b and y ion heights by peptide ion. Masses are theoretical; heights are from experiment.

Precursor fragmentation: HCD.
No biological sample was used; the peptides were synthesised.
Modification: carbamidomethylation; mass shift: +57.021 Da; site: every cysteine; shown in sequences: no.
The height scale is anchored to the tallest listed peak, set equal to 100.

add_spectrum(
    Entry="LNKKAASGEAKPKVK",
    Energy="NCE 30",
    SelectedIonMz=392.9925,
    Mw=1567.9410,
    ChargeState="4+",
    MZ=np.array([147.1128, 228.1343, 236.1681, 242.6657, 246.1812, 278.1843, 300.2156, 313.7029, 315.1906, 335.7342, 356.2292, 374.2762, 385.7296, 399.2313, 400.2554, 405.2469, 428.7662, 441.9296, 447.9453, 450.2509, 471.3289, 472.2822, 474.9524, 484.3242, 485.7694, 485.9596, 507.8008, 543.3193, 555.3613, 599.4239, 607.3668, 626.3984, 670.4610, 799.5036, 856.5251, 899.4945, 943.5571, 1014.5942, 1085.6313]),
    ab=np.array([27, 11, 26, 1, 26, 4, 4, 3, 2, 17, 2, 9, 2, 2, 3, 3, 15, 7, 14, 10, 100, 23, 9, 1, 6, 48, 14, 23, 3, 4, 25, 2, 8, 1, 2, 3, 2, 2, 2]),
    ion=["y_1", "b_2", "y_4^2+", "b_4^2+", "y_2", "b_5^2+", "y_5^2+", "b_6^2+", "y_9^3+", "y_6^2+", "b_3", "y_3", "b_8^2+", "b_12^3+", "y_7^2+", "y_12^3+", "y_8^2+", "b_13^3+", "y_13^3+", "b_9^2+", "y_4", "y_9^2+", "b_14^3+", "b_4", "b_10^2+", "y_14^3+", "y_10^2+", "y_11^2+", "b_5", "y_5", "y_12^2+", "b_6", "y_6", "y_7", "y_8", "b_9", "y_9", "y_10", "y_11"]
)

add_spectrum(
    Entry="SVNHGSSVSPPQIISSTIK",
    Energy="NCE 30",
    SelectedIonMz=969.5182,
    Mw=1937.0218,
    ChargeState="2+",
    MZ=np.array([147.1128, 361.2445, 438.2096, 448.2766, 495.2310, 535.3086, 582.2631, 589.2834, 645.8255, 648.3926, 669.2951, 702.3675, 745.8835, 761.4767, 768.3635, 819.4465, 855.3955, 876.4680, 986.5881, 1083.6409, 1170.6729, 1177.5596, 1290.6437, 1356.7733, 1443.8053, 1500.8268]),
    ab=np.array([16, 6, 20, 20, 22, 32, 24, 17, 30, 17, 22, 22, 8, 5, 23, 39, 57, 21, 7, 100, 47, 10, 17, 9, 8, 40]),
    ion=["y_1", "y_3", "b_4", "y_4", "b_5", "y_5", "b_6", "b_12^2+", "b_13^2+", "y_6", "b_7", "b_14^2+", "b_15^2+", "y_7", "b_8", "y_16^2+", "b_9", "y_17^2+", "y_9", "y_10", "y_11", "b_12", "b_13", "y_13", "y_14", "y_15"]
)

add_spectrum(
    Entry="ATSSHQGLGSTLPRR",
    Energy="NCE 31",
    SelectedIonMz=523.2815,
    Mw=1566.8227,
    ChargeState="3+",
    MZ=np.array([173.0921, 175.1190, 214.6400, 393.7327, 428.2728, 450.2747, 478.7854, 484.2150, 514.2438, 541.3569, 542.8147, 611.3442, 612.2736, 654.8602, 697.3628, 698.3762, 748.9000]),
    ab=np.array([11, 7, 2, 6, 9, 2, 35, 3, 4, 1, 46, 43, 5, 33, 3, 100, 9]),
    ion=["b_2", "y_1", "y_3^2+", "y_7^2+", "y_3", "y_8^2+", "y_9^2+", "b_5", "b_11^2+", "y_4", "y_10^2+", "y_11^2+", "b_6", "y_12^2+", "b_14^2+", "y_13^2+", "y_14^2+"]
)

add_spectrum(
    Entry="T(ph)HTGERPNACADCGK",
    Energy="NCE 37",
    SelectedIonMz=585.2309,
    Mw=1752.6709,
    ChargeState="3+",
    MZ=np.array([147.1128, 204.1343, 364.1649, 479.1919, 550.2290, 574.7504, 667.7824, 710.2596, 718.3063, 781.2968, 992.3925]),
    ab=np.array([30, 39, 100, 13, 14, 7, 47, 10, 91, 9, 11]),
    ion=["y_1", "y_2", "y_3", "y_4", "y_5", "y_10^2+", "y_12^2+", "y_6", "y_13^2+", "y_7", "y_9"]
)

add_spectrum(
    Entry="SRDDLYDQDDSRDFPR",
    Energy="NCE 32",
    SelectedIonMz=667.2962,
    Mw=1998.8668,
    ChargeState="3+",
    MZ=np.array([175.1190, 244.1404, 272.1717, 359.1674, 389.2037, 419.2401, 446.7172, 474.1943, 504.2307, 534.2671, 568.2599, 587.2784, 625.7734, 707.3051, 733.8107, 750.3417, 763.8472, 791.3242, 821.3606, 864.8585, 865.3687, 878.8741, 913.3848, 1108.4541, 1223.4811]),
    ab=np.array([12, 4, 7, 13, 100, 41, 28, 21, 2, 6, 46, 17, 7, 10, 2, 9, 18, 48, 12, 8, 43, 17, 3, 15, 28]),
    ion=["y_1", "b_2", "y_2", "b_3", "y_6^2+", "y_3", "y_7^2+", "b_4", "y_8^2+", "y_4", "y_9^2+", "b_5", "y_10^2+", "y_11^2+", "b_12^2+", "b_6", "y_12^2+", "b_13^2+", "y_13^2+", "b_14^2+", "b_7", "y_14^2+", "b_15^2+", "b_9", "b_10"]
)

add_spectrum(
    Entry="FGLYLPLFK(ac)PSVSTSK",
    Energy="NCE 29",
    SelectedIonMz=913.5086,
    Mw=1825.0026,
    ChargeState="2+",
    MZ=np.array([205.0972, 318.1812, 422.2245, 481.2445, 594.3286, 616.8479, 673.3900, 691.3813, 705.3777, 811.4636, 875.4833, 1022.5517, 1135.6357, 1232.6885, 1345.7726]),
    ab=np.array([5, 26, 4, 15, 6, 20, 5, 2, 36, 3, 11, 10, 4, 100, 9]),
    ion=["b_2", "b_3", "y_4", "b_4", "b_5", "y_11^2+", "y_12^2+", "b_6", "y_7", "y_14^2+", "y_8", "y_9", "y_10", "y_11", "y_12"]
)

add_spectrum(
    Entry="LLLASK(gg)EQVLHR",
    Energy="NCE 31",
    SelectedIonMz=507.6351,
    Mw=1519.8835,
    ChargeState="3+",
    MZ=np.array([175.1190, 227.1754, 312.1779, 340.2595, 425.2619, 512.2883, 524.3303, 555.8044, 591.3229, 647.8649, 652.3889, 704.4070, 781.4315, 1023.5694, 1110.6014, 1181.6385]),
    ab=np.array([13, 33, 15, 3, 19, 10, 9, 40, 54, 100, 10, 23, 17, 4, 5, 2]),
    ion=["y_1", "b_2", "y_2", "b_3", "y_3", "y_7^2+", "y_4", "y_8^2+", "y_9^2+", "y_10^2+", "y_5", "y_11^2+", "y_6", "y_7", "y_8", "y_9"]
)

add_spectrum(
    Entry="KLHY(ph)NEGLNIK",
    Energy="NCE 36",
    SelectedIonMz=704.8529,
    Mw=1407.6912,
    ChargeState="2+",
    MZ=np.array([147.1128, 242.1863, 260.1969, 374.2398, 379.2452, 461.6946, 487.3239, 518.2366, 544.3453, 575.2581, 584.2634, 622.2749, 640.8054, 673.3879, 736.3178, 787.4308, 865.3604, 922.3818, 1030.4604, 1035.4659, 1149.5089, 1167.5194]),
    ab=np.array([92, 15, 42, 30, 18, 35, 5, 30, 15, 31, 100, 15, 7, 5, 6, 20, 18, 31, 38, 42, 50, 15]),
    ion=["y_1", "b_2", "y_2", "y_3", "b_3", "b_7^2+", "y_4", "b_8^2+", "y_5", "b_9^2+", "y_9^2+", "b_4", "y_10^2+", "y_6", "b_5", "y_7", "b_6", "b_7", "y_8", "b_8", "b_9", "y_9"]
)

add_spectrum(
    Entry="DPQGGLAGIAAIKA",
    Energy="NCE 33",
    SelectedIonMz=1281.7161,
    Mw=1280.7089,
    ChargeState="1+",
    MZ=np.array([218.1499, 331.2340, 341.1456, 398.1670, 402.2711, 455.1885, 473.3082, 568.2725, 586.3923, 639.3097, 643.4138, 696.3311, 714.4509, 809.4152, 880.4523, 941.5778, 951.4894, 1064.5735, 1166.6892]),
    ab=np.array([30, 12, 10, 12, 9, 42, 29, 79, 8, 81, 28, 92, 19, 57, 56, 19, 55, 18, 100]),
    ion=["y_2", "y_3", "b_3", "b_4", "y_4", "b_5", "y_5", "b_6", "y_6", "b_7", "y_7", "b_8", "y_8", "b_9", "b_10", "y_11", "b_11", "b_12", "y_13"]
)

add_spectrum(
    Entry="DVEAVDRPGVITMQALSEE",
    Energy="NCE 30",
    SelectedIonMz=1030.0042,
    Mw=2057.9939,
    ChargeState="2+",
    MZ=np.array([148.0604, 215.1026, 277.1030, 344.1452, 364.1351, 415.1823, 477.2191, 514.2507, 548.2562, 576.3064, 626.8303, 629.2777, 676.3148, 692.3505, 756.3798, 785.3788, 791.8983, 807.3553, 848.4404, 891.9564, 939.4531, 956.4777, 1038.5215, 1151.6055, 1252.6532, 1274.6296, 1383.6937, 1430.7308, 1511.7522, 1582.7894]),
    ab=np.array([21, 34, 19, 36, 41, 57, 21, 19, 14, 9, 31, 4, 11, 9, 27, 74, 100, 4, 10, 7, 9, 4, 60, 70, 32, 4, 23, 6, 11, 8]),
    ion=["y_1", "b_2", "y_2", "b_3", "y_3", "b_4", "y_4", "b_5", "y_5", "b_11^2+", "b_12^2+", "b_6", "y_6", "b_13^2+", "b_14^2+", "b_7", "b_15^2+", "y_7", "b_16^2+", "b_17^2+", "b_9", "b_18^2+", "b_10", "b_11", "b_12", "y_12", "b_13", "y_13", "b_14", "b_15"]
)

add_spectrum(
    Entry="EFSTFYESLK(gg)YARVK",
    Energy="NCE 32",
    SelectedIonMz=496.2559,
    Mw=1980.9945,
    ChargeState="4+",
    MZ=np.array([147.1128, 246.1812, 277.1183, 318.6950, 402.2823, 439.7640, 465.1980, 473.3195, 496.3060, 539.8220, 604.3433, 636.3828, 685.8750, 759.4092, 809.9330, 878.5207, 991.6047, 1078.6367, 1207.6793]),
    ab=np.array([16, 8, 13, 5, 15, 36, 5, 30, 36, 100, 97, 83, 97, 45, 6, 39, 7, 15, 4]),
    ion=["y_1", "y_2", "b_2", "y_5^2+", "y_3", "y_6^2+", "b_4", "y_4", "y_7^2+", "y_8^2+", "y_9^2+", "y_5", "y_10^2+", "y_11^2+", "y_12^2+", "y_6", "y_7", "y_8", "y_9"]
)

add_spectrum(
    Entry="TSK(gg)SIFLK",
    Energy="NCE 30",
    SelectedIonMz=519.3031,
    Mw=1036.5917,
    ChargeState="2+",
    MZ=np.array([147.1128, 189.0870, 260.1969, 407.2653, 425.2633, 431.2249, 468.7793, 607.3813, 778.4094, 849.5193, 891.4935, 936.5513]),
    ab=np.array([100, 39, 49, 53, 37, 19, 62, 97, 16, 70, 10, 27]),
    ion=["y_1", "b_2", "y_2", "y_3", "y_6^2+", "b_3", "y_7^2+", "y_5", "b_6", "y_6", "b_7", "y_7"]
)

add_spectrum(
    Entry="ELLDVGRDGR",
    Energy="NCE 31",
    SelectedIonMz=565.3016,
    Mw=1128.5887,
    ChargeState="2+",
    MZ=np.array([175.1190, 232.1404, 243.1339, 330.1828, 347.1674, 387.6963, 444.2383, 471.2449, 500.7803, 659.3583, 774.3853, 783.4359, 887.4694, 898.4629, 955.4843]),
    ab=np.array([12, 77, 27, 100, 6, 6, 8, 5, 18, 5, 6, 4, 7, 59, 5]),
    ion=["y_1", "y_2", "b_2", "y_6^2+", "y_3", "y_7^2+", "y_8^2+", "b_4", "y_9^2+", "y_6", "y_7", "b_7", "y_8", "b_8", "b_9"]
)

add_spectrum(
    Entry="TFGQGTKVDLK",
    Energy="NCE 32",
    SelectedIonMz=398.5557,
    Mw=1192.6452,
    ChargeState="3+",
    MZ=np.array([147.1128, 249.1234, 260.1969, 375.2238, 380.7318, 444.7611, 473.2718, 474.2922, 546.8060, 602.3872, 703.4349, 760.4564, 945.5364]),
    ab=np.array([56, 9, 100, 12, 5, 2, 20, 12, 5, 6, 4, 24, 3]),
    ion=["y_1", "b_2", "y_2", "y_3", "y_7^2+", "y_8^2+", "y_9^2+", "y_4", "y_10^2+", "y_5", "y_6", "y_7", "y_9"]
)